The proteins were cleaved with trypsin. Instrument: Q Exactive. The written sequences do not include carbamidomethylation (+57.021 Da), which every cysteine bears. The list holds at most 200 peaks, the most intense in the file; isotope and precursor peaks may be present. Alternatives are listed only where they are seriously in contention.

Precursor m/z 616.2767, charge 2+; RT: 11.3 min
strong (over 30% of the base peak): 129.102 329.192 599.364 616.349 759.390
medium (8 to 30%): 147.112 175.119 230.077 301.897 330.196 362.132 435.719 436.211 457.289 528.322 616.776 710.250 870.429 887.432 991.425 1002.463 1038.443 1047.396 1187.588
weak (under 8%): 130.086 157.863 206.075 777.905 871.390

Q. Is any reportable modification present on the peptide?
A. No, none.

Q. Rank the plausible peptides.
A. NDDQCAAKPGR (firm, 99%)

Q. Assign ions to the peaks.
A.
  329.192 y3+
  599.364 y6+
  759.390 y7+
  457.289 y4+
  528.322 y5+
  175.119 y1+
  230.077 b2+
  435.719 y8-NH3++
  887.432 y8+
  330.196 y3+ M+1
  870.429 y8-NH3+
  1002.463 y9+

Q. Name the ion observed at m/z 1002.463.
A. The annotation at m/z 1002.463 is y9+, which stands for the last 9 residues (DQCAAKPGR), charge 1+.

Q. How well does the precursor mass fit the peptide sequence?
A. That is an error of -1.9 ppm, since the calculated m/z is 616.2778.

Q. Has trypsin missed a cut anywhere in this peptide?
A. No.

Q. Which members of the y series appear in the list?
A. y1, y3, y4, y5, y6, y7, y8 and y9.